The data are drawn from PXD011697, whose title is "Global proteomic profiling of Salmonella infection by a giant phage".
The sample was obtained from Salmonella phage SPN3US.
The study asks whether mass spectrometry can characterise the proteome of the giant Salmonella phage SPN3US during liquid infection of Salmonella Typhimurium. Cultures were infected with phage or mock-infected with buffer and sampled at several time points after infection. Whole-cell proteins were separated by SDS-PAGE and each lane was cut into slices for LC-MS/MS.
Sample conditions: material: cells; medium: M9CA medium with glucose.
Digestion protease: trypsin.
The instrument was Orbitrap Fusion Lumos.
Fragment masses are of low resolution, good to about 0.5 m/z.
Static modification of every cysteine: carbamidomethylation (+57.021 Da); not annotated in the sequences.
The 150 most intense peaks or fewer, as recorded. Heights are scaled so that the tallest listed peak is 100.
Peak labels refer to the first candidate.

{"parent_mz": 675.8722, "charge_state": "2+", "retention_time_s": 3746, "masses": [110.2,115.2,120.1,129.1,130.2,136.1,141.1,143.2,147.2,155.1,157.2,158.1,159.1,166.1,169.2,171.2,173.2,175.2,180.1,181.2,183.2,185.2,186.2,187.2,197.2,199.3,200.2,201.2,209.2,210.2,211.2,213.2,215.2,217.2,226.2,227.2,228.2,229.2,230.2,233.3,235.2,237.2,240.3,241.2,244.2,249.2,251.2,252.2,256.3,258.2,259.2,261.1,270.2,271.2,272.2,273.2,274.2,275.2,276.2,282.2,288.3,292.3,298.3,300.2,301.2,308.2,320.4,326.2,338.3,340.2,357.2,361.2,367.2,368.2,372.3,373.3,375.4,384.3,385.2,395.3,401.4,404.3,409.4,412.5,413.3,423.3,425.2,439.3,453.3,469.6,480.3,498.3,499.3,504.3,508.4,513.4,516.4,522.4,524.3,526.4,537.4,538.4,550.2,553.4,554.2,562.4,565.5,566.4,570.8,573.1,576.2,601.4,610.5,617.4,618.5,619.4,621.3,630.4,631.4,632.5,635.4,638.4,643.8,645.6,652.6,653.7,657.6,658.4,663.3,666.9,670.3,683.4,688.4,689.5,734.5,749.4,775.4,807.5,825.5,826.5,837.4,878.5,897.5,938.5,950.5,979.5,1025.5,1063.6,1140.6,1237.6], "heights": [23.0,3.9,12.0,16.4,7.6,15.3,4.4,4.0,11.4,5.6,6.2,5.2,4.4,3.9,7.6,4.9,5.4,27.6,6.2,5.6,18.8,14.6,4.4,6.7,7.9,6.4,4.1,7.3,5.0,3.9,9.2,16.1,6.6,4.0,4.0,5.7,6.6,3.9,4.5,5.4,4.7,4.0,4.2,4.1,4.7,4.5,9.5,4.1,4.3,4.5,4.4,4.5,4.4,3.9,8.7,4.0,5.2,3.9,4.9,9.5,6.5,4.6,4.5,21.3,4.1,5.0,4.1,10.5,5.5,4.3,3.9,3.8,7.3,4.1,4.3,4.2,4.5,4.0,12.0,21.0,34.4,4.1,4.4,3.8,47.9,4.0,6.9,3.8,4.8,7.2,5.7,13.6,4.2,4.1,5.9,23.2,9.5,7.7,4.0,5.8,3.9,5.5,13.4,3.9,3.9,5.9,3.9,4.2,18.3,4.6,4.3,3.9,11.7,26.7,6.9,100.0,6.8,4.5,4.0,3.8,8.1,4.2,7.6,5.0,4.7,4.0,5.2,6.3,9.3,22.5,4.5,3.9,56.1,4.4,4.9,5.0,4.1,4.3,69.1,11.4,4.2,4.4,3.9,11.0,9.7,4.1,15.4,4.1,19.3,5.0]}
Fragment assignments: 175.2 y1 | 288.3 y2 | 401.4 y3 | 516.4 y4 | 617.4 y5 | 688.4 y6 | 825.5 y7 | 938.5 y8 | 1025.5 y9 | 513.4 y9++ | 1140.6 y10 | 570.8 y10++ | 1237.6 y11 | 619.4 y11++ | 211.2 b2 | 326.2 b3 | 526.4 b5 | 663.3 b6 | 734.5 b7 | 950.5 b9 | 1063.6 b10 | 270.2 y2-H2O | 384.3 y3-NH3 | 610.5 y11-H2O++ | 308.2 b3-H2O | 395.3 b4-H2O | 508.4 b5-H2O | 183.2 a2 | 298.3 a3 | 385.2 a4 | 635.4 a6 | 413.3 b4 or y7++ | 498.3 a5 or y4-H2O | 666.9 prec-H2O++ | 110.2 imm. H | 618.5 y5 isotope | 689.5 y6 isotope | 826.5 y7 isotope
Best hit: LPDSLHATDLLR
Confidence: 99%
Chemical formula: C59H99N17O19
Error: -0.3 ppm
Matched intensity: 52%
Bond coverage: 11 of 11
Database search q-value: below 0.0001
Order taken from the database: none